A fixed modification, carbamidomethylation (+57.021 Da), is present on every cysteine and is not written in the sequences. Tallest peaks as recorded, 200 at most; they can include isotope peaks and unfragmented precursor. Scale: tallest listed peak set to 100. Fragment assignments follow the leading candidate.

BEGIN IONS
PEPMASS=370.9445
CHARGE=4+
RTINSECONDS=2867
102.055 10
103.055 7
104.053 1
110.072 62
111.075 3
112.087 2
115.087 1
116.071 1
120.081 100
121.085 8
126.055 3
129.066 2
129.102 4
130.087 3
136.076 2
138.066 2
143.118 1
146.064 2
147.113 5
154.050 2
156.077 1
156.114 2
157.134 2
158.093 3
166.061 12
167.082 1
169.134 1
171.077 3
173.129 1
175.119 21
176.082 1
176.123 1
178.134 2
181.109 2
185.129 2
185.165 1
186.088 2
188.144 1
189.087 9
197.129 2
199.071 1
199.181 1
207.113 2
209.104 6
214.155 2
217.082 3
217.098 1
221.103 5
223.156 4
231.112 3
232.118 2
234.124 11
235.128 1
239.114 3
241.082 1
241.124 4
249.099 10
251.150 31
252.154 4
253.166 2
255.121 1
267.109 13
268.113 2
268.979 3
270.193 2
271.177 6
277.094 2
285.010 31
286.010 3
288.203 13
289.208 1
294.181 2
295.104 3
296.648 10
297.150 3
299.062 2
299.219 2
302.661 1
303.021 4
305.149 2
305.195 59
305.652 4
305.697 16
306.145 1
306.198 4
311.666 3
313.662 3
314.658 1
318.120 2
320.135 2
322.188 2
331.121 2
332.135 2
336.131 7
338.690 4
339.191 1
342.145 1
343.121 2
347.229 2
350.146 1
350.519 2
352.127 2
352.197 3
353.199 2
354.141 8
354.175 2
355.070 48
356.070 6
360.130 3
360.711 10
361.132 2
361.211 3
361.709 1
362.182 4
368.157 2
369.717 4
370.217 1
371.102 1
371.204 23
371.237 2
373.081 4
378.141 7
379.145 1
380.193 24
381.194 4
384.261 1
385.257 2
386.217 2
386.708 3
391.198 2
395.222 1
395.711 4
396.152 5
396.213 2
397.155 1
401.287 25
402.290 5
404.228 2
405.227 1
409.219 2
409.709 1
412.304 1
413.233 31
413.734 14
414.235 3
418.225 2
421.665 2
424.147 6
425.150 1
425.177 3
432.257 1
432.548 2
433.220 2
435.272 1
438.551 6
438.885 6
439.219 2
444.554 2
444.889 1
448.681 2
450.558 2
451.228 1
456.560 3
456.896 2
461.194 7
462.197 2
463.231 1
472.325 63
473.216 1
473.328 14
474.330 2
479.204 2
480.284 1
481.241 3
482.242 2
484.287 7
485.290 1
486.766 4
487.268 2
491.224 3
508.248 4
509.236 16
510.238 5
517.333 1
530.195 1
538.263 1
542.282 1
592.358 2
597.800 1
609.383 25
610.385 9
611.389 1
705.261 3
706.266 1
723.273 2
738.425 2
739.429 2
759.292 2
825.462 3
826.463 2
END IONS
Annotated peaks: y1 = 175.119; y2 = 288.203; y3 = 401.287; y4 = 472.325; y5 = 609.383; y5^2 = 305.195; y6 = 738.425; y7 = 825.462; y7^2 = 413.233; y8^2 = 486.766; y11^3 = 456.560; b2 = 251.150; b3 = 380.193; b4 = 509.236; b4^2 = 255.121; y1-NH3 = 158.093; y2-H2O = 270.193; y2-NH3 = 271.177; y3-NH3 = 384.261; y5-NH3 = 592.358; y6-H2O^2 = 360.711; y7-H2O^2 = 404.228; y9-H2O^2 = 542.282; b3-H2O = 362.182; b4-H2O = 491.224; a2 = 223.156; a3 = 352.197; a4 = 481.241; int AL-CO = 157.134; int HA-CO = 181.109; int AL = 185.129; int SE-CO = 189.087; int SE-H2O = 199.071; int HA = 209.104; int SE = 217.082; int HE-CO = 239.114; int HE-H2O = 249.099; int HE = 267.109; int HAL = 322.188; int SEH-H2O = 336.131; int SEH = 354.141; int HEE-H2O = 378.141; int HEE = 396.152; int SEHA = 425.177; int HALL = 435.272; int EHAL = 451.228; immonium E = 102.055; immonium H = 110.072; immonium R-NH3 = 112.087; immonium F = 120.081; immonium H isotope = 111.075; immonium F isotope = 121.085; y1 isotope = 176.123; b2 isotope = 252.154; int HE isotope = 268.113; y2 isotope = 289.208; y5^2 isotope = 305.697; y5^2 2nd isotope = 306.198; y6-H2O^2 isotope = 361.211; y6-H2O^2 2nd isotope = 361.709; int HEE-H2O isotope = 379.145; b3 isotope = 381.194; int HEE isotope = 397.155; y3 isotope = 402.290; y7^2 isotope = 413.734; y7^2 2nd isotope = 414.235; y11^3 isotope = 456.896; y4 isotope = 473.328; y4 2nd isotope = 474.330; a4 isotope = 482.242; y8^2 isotope = 487.268; b4 isotope = 510.238; y5 isotope = 610.385; y5 2nd isotope = 611.389; y6 isotope = 739.429; y7 isotope = 826.463
Call: IHEEFSEHALLR (prob. 99%)
Modifications: none
Elemental formula: C66H101N19O20
Monoisotopic mass: 1479.7470 Da
Precursor error: +1.3 ppm
Protein: Exosome complex exonuclease RRP44 (DIS3, Q9Y2L1)
Precursor neutral mass: 1479.749 Da

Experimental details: The specimen is from Homo sapiens. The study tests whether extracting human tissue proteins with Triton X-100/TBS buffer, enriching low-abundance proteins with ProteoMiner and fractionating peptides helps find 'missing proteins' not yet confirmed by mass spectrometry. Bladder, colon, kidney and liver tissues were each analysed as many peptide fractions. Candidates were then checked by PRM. Experimental condition: material: bladder tissue; method: LC-MS/MS, Q Exactive HF. Peptides were produced with trypsin as the protease. Fragmentation type: HCD.